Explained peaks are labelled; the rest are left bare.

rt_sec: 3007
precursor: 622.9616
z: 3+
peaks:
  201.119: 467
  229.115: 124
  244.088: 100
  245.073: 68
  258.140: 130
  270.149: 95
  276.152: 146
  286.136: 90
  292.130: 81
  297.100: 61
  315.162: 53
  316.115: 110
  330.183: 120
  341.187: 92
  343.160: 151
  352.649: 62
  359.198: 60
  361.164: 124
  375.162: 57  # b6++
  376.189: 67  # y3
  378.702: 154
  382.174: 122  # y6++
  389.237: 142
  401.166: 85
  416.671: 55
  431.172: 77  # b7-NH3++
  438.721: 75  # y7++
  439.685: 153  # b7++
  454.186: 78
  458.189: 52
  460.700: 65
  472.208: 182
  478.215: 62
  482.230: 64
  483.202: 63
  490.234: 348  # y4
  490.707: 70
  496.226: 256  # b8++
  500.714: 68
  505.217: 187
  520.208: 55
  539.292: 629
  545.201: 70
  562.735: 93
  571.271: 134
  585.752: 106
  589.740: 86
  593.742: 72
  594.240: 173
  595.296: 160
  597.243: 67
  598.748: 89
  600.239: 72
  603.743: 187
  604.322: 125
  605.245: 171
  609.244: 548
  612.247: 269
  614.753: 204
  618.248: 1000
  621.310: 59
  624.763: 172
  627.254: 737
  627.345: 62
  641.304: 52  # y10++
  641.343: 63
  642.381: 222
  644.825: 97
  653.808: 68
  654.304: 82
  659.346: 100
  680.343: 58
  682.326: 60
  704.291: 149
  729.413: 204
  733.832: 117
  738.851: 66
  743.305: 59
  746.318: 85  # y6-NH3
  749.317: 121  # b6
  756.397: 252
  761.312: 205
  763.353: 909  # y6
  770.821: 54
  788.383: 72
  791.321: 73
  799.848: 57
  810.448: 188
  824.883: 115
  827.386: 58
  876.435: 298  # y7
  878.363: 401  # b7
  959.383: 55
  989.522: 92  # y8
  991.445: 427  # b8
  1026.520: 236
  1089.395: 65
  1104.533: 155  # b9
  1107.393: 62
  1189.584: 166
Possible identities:
* ADRDQYELLC[+57.0215]LNNSR, near certain, 99%
PTMs: carbamidomethylation on C10; Calculated monoisotopic mass: 1865.8690 Da; Precursor error: -3.2 ppm; Bonds covered: 7 of 14; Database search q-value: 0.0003; Order taken from the database: A1-Q5, C10-L11, N13-R15

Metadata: Digestion was done with trypsin. Which instrument? impact II.